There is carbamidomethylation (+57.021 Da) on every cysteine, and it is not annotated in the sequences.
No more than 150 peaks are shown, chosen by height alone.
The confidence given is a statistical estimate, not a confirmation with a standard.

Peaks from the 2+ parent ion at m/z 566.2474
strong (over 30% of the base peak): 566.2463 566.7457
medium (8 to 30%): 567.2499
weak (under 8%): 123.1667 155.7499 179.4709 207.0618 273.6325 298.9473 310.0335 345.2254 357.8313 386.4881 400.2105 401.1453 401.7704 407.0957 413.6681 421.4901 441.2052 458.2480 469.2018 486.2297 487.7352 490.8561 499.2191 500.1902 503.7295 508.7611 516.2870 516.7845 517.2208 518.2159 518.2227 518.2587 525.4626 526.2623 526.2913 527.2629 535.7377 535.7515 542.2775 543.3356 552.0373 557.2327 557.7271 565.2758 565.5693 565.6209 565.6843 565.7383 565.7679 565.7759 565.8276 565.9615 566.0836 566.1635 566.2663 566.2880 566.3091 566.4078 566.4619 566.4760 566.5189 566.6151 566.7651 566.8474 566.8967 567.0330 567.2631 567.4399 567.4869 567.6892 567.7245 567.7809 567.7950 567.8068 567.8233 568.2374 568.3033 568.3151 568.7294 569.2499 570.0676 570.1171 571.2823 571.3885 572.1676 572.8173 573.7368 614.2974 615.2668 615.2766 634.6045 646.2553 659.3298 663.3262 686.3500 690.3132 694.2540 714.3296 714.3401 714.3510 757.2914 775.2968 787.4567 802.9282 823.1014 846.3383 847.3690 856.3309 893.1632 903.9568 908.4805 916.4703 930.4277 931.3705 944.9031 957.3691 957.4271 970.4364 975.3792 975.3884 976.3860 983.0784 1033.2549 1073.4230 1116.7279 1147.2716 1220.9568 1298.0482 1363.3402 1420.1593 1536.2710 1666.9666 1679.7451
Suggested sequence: REAEEVY(ph)R
Estimated confidence: high, 99%
PTMs: phosphorylation on Y7
Mass error: +4.0 ppm
Backbone bonds with an ion: 7 of 7
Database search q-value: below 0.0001
Organism: Homo sapiens
Order taken from the database: none
Assignments:
  517.2208 y3
  646.2553 y4
  775.2968 y5
  846.3383 y6
  975.3792 y7
  486.2297 b4
  615.2766 b5
  714.3401 b6
  957.3691 b7
  500.1902 y3-NH3
  757.2914 y5-H2O
  469.2018 b4-NH3
  686.3500 a6
  557.7271 p-NH3^2
  566.2463 p^2

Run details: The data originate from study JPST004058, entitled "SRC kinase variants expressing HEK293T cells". Taxon: Homo sapiens. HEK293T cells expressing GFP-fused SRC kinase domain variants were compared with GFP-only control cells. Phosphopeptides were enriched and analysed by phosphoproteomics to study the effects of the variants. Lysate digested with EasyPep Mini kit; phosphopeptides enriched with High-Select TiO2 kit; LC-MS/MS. Sample conditions: strain: HEK293T; material: cell lysate; extract: TiO2 phosphopeptide enrichment. Proteins were cut into peptides with trypsin.